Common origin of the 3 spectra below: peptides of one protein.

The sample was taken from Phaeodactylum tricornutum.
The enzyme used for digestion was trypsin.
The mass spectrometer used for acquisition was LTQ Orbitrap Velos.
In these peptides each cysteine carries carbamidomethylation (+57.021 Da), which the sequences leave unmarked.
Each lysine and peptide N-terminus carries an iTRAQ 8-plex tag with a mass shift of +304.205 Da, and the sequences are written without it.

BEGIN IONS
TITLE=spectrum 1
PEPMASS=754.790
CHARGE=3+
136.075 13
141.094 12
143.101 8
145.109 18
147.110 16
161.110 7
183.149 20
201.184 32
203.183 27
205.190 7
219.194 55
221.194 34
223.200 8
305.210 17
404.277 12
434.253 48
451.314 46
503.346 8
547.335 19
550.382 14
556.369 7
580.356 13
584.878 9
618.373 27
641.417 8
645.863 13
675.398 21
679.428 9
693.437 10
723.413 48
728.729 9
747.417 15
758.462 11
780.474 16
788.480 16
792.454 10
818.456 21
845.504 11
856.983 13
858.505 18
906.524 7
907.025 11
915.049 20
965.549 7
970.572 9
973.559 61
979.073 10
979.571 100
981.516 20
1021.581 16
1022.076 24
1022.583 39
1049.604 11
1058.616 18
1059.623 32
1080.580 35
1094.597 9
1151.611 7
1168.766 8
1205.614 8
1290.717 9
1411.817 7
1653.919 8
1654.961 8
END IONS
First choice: EIAEAYLGKEVK, probability 99%
Ion assignments:
451.314 → y(1) +K
550.382 → y(2) +V
679.428 → y(3) +E
556.369 → y(4)++ +K
1168.766 → y(5) +G
584.878 → y(5)++
641.417 → y(6)++ +L
758.462 → y(8)++ +AY
858.505 → y(10)++ +AE
915.049 → y(11)++ +I
434.253 → b(1) +E
547.335 → b(2) +I
618.373 → b(3) +A
747.417 → b(4) +E
818.456 → b(5) +A
981.516 → b(6) +Y
1094.597 → b(7) +L
1151.611 → b(8) +G
792.454 → b(9)++ +K
856.983 → b(10)++ +E
906.524 → b(11)++ +V
136.075 → immonium Y
305.210 → tag ion
907.025 → b(11)++ iso1

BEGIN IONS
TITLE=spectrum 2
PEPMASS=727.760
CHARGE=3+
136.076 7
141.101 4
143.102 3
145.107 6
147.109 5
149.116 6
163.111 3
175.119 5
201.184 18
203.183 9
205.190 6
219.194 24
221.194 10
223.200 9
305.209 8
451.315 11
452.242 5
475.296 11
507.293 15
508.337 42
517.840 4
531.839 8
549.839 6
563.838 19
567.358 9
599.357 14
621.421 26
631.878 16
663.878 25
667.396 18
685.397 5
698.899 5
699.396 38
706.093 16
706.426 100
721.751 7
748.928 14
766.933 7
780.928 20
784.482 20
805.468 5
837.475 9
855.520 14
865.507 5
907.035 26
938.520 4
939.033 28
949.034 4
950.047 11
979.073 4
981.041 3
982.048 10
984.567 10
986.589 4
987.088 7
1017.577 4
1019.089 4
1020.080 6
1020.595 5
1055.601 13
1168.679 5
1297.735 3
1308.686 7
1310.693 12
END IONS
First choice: M[Oxidation]KEIAEAYLGK, probability 99%
Ion assignments:
451.315 → y(1) +K
508.337 → y(2) +G
621.421 → y(3) +L
784.482 → y(4) +Y
855.520 → y(5) +A
984.567 → y(6) +E
1055.601 → y(7) +A
1168.679 → y(8) +I
1297.735 → y(9) +E
865.507 → y(10)++ +K
452.242 → b(1) +M[Oxidation]
507.293 → b(3)++ +KE
563.838 → b(4)++ +I
599.357 → b(5)++ +A
663.878 → b(6)++ +E
699.396 → b(7)++ +A
780.928 → b(8)++ +Y
837.475 → b(9)++ +L
706.426 → parent-CH4SO+++
721.751 → parent-H2O+++
136.076 → immonium Y
305.209 → tag ion

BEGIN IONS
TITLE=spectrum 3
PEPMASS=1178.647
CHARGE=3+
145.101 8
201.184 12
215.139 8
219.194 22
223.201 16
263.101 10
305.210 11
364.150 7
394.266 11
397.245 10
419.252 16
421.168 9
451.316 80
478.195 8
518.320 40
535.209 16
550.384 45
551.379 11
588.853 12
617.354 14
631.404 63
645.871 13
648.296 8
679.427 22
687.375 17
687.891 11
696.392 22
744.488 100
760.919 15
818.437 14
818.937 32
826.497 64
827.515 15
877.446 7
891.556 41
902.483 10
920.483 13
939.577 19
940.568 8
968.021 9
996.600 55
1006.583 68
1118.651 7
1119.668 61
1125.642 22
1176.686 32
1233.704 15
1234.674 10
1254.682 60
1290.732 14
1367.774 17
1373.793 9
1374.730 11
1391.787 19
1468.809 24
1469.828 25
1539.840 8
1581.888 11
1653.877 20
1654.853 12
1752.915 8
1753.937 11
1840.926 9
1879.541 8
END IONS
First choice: NVLIFDLGGGTFDVSLLTIEEGIFEVK, probability 90%
Ion assignments:
451.316 → y(1) +K
550.384 → y(2) +V
679.427 → y(3) +E
826.497 → y(4) +F
939.577 → y(5) +I
996.600 → y(6) +G
1125.642 → y(7) +E
1254.682 → y(8) +E
1367.774 → y(9) +I
1468.809 → y(10) +T
1581.888 → y(11) +L
419.252 → b(1) +N
518.320 → b(2) +V
631.404 → b(3) +L
744.488 → b(4) +I
891.556 → b(5) +F
1006.583 → b(6) +D
1119.668 → b(7) +L
1176.686 → b(8) +G
1233.704 → b(9) +G
1290.732 → b(10) +G
1391.787 → b(11) +T
1653.877 → b(13) +FD
215.139 → int LT
263.101 → int FD
364.150 → int TFD
421.168 → int GTFD
305.210 → tag ion

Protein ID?
Protein heat shock protein Hsp70 (HSP70A, B7FQ84).

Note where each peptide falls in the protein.
MKEIAEAYLGK (129-139), EIAEAYLGKEVK (131-142), NVLIFDLGGGTFDVSLLTIEEGIFEVK (195-221).

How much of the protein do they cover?
Sequence coverage is 6% (41 of 653 residues).